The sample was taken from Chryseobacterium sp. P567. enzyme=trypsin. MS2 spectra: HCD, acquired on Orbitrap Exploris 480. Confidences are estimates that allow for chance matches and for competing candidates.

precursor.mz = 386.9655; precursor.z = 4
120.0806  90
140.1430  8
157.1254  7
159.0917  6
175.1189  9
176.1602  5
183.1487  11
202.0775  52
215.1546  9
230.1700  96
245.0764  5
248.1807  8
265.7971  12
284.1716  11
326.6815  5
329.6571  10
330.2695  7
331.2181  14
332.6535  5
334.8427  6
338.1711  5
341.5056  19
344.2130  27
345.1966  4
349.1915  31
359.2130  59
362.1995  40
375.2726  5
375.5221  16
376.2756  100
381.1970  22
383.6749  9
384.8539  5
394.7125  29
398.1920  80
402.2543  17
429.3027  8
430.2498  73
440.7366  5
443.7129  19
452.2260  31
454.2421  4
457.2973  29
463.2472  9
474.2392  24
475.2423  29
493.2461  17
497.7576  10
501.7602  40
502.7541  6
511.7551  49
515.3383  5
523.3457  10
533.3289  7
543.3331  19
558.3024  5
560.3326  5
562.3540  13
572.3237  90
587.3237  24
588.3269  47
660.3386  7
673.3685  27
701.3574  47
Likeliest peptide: unknown
Neutral mass: 1543.833 Da